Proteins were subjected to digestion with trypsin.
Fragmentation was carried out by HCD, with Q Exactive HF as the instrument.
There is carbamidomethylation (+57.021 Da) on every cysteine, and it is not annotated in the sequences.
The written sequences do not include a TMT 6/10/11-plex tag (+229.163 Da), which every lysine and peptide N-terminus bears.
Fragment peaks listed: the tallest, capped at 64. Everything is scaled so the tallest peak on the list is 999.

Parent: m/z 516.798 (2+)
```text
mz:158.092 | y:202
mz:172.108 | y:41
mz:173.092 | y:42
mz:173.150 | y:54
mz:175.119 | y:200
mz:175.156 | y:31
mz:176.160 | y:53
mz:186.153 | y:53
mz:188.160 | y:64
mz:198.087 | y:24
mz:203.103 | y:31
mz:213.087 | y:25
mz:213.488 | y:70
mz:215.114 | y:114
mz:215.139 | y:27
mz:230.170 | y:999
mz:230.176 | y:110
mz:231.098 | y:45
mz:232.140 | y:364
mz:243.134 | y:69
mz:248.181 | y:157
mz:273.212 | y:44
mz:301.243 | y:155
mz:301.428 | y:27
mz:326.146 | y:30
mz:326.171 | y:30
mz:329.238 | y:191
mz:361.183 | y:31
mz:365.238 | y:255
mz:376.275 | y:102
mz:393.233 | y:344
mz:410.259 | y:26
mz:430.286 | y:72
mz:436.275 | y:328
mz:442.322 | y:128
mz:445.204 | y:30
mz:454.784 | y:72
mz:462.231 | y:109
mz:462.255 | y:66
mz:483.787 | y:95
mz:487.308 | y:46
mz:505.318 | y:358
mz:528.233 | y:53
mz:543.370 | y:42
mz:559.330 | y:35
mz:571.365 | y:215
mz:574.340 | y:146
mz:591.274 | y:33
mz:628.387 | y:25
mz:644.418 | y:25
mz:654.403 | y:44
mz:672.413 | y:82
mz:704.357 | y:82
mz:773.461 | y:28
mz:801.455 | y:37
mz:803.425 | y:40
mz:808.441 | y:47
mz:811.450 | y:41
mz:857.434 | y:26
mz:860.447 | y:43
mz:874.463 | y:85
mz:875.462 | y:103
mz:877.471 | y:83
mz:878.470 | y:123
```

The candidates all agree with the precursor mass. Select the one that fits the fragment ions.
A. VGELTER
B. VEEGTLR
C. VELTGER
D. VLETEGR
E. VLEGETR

Answer: D, VLETEGR. A count of matched b and y ions gives 4 for A, 3 for B, 7 for C, 11 for D and 8 for E.

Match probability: 0.99
Peak identities: 230.170 -> intact tag | 232.140 -> y2 | 571.365 -> b3 | 158.092 -> y1-NH3 | 175.119 -> y1 | 329.238 -> b1 | 301.243 -> a1 | 442.322 -> b2 | 215.114 -> y2-NH3 | 462.231 -> y4 | 704.357 -> y6 | 672.413 -> b4 | 654.403 -> b4-H2O | 543.370 -> a3 | 801.455 -> b5 | 591.274 -> y5 | 361.183 -> y3 | 445.204 -> y4-NH3 | 773.461 -> a5 | 644.418 -> a4